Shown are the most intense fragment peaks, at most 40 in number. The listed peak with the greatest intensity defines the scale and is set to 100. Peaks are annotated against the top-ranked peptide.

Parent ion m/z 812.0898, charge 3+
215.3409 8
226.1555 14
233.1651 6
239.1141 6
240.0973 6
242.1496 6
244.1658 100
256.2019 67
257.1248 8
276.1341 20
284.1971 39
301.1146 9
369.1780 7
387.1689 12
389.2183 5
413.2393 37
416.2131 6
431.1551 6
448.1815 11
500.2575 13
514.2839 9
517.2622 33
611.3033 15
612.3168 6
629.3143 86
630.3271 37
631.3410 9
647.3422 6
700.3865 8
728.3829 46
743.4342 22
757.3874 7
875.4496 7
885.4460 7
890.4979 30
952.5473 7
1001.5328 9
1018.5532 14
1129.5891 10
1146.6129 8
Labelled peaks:
mz,ion
244.1658,y2
416.2131,y4
517.2622,y5
743.4342,y7
890.4979,y8
1018.5532,y9
1146.6129,y10
284.1971,b2
413.2393,b3
514.2839,b4
629.3143,b5
728.3829,b6
875.4496,b7
226.1555,y2-H2O
1001.5328,y9-NH3
1129.5891,y10-NH3
611.3033,b5-H2O
256.2019,a2
700.3865,a6
242.1496,int. IQ
257.1248,int. QQ
276.1341,int. FQ
301.1146,int. QGD
389.2183,int. QFL
448.1815,int. FQGD
ID: (+57.02)-ILETDVFQGDIQQFLITGDPK
Match probability: 0.75
Precursor neutral mass: 2433.248 Da

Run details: Sampled organism(s): Mus musculus. Sample details: strain: C57BL/6; material: knee joint cartilage; health: osteoarthritis (anterior cruciate ligament transection). The enzyme used for digestion was trypsin. The mass spectrometer used for acquisition was Q Exactive HF.